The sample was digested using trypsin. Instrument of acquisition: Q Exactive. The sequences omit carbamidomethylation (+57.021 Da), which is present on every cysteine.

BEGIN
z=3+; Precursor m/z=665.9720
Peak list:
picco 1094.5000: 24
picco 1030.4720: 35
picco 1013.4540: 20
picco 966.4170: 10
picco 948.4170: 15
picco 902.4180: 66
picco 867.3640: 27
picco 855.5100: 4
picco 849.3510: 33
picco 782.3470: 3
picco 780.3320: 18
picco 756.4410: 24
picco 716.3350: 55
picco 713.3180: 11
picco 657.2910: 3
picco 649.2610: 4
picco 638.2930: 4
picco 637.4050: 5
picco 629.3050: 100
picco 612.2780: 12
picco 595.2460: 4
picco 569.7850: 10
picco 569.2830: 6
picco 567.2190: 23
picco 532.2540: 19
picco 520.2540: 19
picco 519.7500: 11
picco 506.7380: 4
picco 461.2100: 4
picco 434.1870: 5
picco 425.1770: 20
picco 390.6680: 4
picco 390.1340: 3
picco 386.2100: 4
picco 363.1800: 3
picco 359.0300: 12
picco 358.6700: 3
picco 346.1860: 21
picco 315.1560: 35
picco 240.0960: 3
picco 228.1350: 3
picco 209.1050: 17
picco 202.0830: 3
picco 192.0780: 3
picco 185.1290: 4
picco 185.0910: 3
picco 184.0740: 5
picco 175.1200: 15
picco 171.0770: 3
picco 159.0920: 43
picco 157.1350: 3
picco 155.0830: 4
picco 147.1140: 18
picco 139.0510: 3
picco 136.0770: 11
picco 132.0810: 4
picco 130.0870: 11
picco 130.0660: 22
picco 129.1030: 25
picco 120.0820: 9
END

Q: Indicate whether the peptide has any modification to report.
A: No, none to report.

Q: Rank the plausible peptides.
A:
1) AHENDVNSVQWSPGEGNR (0.99)

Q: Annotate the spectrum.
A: 629.3050 is y6, 902.4180 is y8, 716.3350 is y7, 159.0920 is imm. W, 315.1560 is y6++, 1030.4720 is y9, 849.3510 is b8-H2O, 867.3640 is b8, 1094.5000 is b10, 567.2190 is b5, 346.1860 is y3, 1013.4540 is y9-NH3, 425.1770 is b8-H2O++, 532.2540 is y5, 780.3320 is b7, 209.1050 is b2, 175.1200 is y1, 948.4170 is b9-H2O, 612.2780 is y6-NH3, 434.1870 is b8++, 184.0740 is internal NS-H2O, 506.7380 is y9-H2O++, 649.2610 is b6-NH3, 390.6680 is b7++, 155.0830 is internal PG, 358.6700 is y7++, 202.0830 is internal NS, 228.1350 is internal VQ

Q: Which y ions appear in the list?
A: y1, y3, y5, y6, y7, y8 and y9.

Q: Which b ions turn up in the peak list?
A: b2, b5, b7, b8 and b10.

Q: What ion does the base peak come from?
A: m/z 629.3050 represents y6, namely the last 6 residues (PGEGNR), charge 1+.